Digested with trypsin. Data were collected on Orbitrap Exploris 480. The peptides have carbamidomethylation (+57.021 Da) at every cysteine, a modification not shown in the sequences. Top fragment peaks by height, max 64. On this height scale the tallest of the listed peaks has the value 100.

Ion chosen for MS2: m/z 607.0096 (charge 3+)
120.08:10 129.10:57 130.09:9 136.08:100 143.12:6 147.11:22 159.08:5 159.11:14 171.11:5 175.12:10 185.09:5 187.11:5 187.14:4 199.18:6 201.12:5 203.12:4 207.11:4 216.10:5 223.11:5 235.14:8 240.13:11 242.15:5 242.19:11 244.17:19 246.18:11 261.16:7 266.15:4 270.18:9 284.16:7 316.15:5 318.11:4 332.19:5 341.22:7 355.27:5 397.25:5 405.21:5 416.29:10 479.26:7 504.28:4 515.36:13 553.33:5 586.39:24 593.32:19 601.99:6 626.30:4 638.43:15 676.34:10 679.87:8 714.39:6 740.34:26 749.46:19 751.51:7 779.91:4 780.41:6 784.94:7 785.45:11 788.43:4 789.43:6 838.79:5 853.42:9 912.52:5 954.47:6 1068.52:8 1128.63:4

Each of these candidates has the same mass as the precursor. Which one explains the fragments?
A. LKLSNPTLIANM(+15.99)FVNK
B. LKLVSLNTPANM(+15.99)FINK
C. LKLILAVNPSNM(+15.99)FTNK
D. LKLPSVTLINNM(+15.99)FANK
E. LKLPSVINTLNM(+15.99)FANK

The answer is E.

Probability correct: 0.99
Fragment annotation:
| m/z | ion |
|---|---|
| 129.10 | y1-H2O |
| 740.34 | y6 |
| 147.11 | y1 |
| 638.43 | b6 |
| 240.13 | y4++ |
| 242.19 | b2 |
| 120.08 | F immonium |
| 676.34 | y6-CH4SO |
| 853.42 | y7 |
| 130.09 | y1-NH3 |
| 270.18 | b5++ |
| 1068.52 | y9 |
| 751.51 | b7 |
| 261.16 | y2 |
| 284.16 | internal-PSV |
| 479.26 | y4 |
| 780.41 | y14-H2O++ |
| 954.47 | y8 |
| 789.43 | y14++ |
| 355.27 | b3 |
| 332.19 | y3 |
| 397.25 | internal-LPSV |
| 626.30 | y5 |
| 266.15 | internal-PSV-H2O |